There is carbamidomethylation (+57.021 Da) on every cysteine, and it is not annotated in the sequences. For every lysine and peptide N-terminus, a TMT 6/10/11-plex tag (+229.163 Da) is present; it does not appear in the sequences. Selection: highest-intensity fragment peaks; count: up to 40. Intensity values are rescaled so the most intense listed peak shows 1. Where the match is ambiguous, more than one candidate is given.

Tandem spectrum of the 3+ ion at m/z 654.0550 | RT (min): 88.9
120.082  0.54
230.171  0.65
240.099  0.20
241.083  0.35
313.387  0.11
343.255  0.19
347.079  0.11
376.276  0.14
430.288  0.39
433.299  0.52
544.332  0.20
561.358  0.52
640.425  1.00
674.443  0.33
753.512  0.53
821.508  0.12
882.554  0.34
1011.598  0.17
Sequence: ISPLLEEQFLQGK
Probability: 99%
Other contenders: none in contention
Calculated monoisotopic mass: 1959.1447 Da
Mass error: -0.8 ppm
Matched intensity: 88%
Bonds covered: 11 of 12
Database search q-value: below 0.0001
From protein: Small ribosomal subunit protein eS8 (rps8, P62247)
Taxon: Danio rerio
Measured neutral mass: 1959.143 Da
Annotation: 120.082 (immonium F); 230.171 (cleaved tag); 343.255 (b1); 376.276 (y1); 430.288 (b2); 433.299 (y2); 544.332 (y3-NH3); 561.358 (y3); 640.425 (b4); 674.443 (y4); 753.512 (b5); 821.508 (y5); 882.554 (b6); 1011.598 (b7)

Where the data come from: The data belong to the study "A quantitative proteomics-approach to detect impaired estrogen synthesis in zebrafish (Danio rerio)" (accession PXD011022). The sample comes from Danio rerio. Experimental condition: material: testis; time: 21 days exposure. Digested with trypsin. Instrument = Q Exactive.